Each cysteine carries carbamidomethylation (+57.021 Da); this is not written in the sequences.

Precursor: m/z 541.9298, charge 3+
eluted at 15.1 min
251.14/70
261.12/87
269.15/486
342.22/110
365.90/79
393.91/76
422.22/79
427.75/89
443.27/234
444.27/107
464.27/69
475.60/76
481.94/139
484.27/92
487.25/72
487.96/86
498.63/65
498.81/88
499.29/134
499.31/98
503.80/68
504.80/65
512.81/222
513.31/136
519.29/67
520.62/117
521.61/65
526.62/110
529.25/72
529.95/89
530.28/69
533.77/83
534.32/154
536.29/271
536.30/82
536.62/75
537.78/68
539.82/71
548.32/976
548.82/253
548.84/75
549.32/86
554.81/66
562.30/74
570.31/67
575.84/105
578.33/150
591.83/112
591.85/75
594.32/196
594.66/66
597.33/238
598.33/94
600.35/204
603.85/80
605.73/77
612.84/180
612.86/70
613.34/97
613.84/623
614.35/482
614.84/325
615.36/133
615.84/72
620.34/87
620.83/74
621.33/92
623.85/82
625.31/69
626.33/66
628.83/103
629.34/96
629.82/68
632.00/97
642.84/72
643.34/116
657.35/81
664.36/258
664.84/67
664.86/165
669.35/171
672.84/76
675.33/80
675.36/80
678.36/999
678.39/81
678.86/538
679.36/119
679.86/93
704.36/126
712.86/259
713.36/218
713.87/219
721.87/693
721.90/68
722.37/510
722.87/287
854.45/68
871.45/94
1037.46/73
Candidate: ANRTPGKEAVAMESY - very high
Monoisotopic mass: 1622.7723 Da
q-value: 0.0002
Source protein: T-complex protein 1 subunit beta (CCT2, P78371)
Protein positions: 425-439
Taxon: Homo sapiens
Peak annotations: y2 at 269.15, y4 at 529.25, y5 at 600.35, b3 at 342.22, b4 at 443.27, b6 at 597.33, b8 at 854.45, b8^2 at 427.75, b10^2 at 512.81, b11^2 at 548.32, b12^2 at 613.84, b13^2 at 678.36, b14^2 at 721.87, y2-H2O at 251.14, parent-H2O^3 at 536.29, b6 iso1 at 598.33

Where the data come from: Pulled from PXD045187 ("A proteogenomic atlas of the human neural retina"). Sample source (organism): Homo sapiens. The sample: material: neural retina; clinical group: healthy (no visual impairment). Peptides were produced with chymotrypsin as the protease. Spectrometer: timsTOF Pro 2. Fragments were measured at unit resolution, so match them within 0.5 m/z.